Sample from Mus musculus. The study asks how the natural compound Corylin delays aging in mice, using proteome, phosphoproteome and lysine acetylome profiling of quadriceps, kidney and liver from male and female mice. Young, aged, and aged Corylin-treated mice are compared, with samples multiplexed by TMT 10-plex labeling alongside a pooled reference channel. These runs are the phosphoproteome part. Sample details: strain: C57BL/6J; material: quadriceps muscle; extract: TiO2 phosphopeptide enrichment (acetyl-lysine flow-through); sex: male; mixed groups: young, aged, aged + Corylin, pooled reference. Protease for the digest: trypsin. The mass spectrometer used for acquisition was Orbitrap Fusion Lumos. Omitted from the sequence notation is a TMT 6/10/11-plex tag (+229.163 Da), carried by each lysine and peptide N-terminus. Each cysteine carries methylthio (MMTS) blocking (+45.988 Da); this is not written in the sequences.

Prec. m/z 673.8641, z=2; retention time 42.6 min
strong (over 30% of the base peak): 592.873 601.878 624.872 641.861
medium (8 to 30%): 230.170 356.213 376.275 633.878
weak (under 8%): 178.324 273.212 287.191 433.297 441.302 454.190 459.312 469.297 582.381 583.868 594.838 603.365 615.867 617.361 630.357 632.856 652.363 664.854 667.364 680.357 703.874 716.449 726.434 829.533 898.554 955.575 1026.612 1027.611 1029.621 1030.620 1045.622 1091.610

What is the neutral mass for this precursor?
It is 1345.714 Da, since (m/z − 1.00728) × 2 gives that value.

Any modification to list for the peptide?
Affirmative: phosphorylation on S2 and oxidation on M7.

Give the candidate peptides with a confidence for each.
GS(ph)LLGSM(ox)K 99%

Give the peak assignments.
376.275  y1
667.364  y4
287.191  b1
454.190  b2
680.357  b4
459.312  y2-64
603.365  y4-64
716.449  y5-64
829.533  y6-64
356.213  b2-98
469.297  b3-98
582.381  b4-98
726.434  b6-98
652.363  a4
624.872  parent-98(2+)
641.861  parent-64(2+)
664.854  parent-18(2+)
230.170  tag ion

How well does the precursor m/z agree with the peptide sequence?
Using the theoretical m/z of 673.8614, one obtains an error of +4.0 ppm.